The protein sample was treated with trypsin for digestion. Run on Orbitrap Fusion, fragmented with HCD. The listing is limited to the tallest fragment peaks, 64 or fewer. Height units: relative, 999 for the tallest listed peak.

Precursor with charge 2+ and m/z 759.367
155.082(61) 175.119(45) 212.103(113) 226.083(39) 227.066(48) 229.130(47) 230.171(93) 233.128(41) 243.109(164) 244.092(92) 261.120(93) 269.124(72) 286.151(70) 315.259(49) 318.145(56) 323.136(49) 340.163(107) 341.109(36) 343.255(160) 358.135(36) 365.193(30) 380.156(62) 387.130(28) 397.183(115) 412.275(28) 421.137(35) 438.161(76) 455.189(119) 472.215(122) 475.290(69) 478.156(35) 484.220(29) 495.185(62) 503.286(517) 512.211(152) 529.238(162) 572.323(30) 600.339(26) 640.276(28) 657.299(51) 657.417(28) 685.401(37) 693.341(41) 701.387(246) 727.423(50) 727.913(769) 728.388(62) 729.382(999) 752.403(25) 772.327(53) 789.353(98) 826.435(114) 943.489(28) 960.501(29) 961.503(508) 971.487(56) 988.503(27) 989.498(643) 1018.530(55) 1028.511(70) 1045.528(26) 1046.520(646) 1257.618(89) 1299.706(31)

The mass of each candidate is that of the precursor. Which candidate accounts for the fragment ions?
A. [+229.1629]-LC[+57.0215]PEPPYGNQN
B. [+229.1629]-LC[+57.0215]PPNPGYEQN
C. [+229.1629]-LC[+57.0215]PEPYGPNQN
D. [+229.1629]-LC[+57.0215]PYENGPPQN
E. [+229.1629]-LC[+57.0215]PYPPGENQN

It is C, [+229.1629]-LC[+57.0215]PEPYGPNQN. The number of matched b and y ions is 8 for A, 5 for B, 12 for C, 5 for D and 5 for E.

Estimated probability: 99%
Ions assigned:
b4 729.38
b7 1046.52
b6 989.50
b2 503.29
a6 961.50
a4 701.39
y2-H2O 243.11
y5 529.24
b1 343.26
y5-NH3 512.21
y4 472.22
y4-NH3 455.19
internal GPNQ 397.18
b5 826.44
internal PN 212.10
internal PNQ 340.16
y7 789.35
y2 261.12
tag ion 230.17
y2-NH3 244.09
b9 1257.62
internal GPN 269.12
b7-H2O 1028.51
a2 475.29
internal GP 155.08
b6-H2O 971.49
internal PYG 318.15
a7 1018.53
y7-NH3 772.33
internal PYGPNQ 657.30
a1 315.26
y3-NH3 358.14
b3 600.34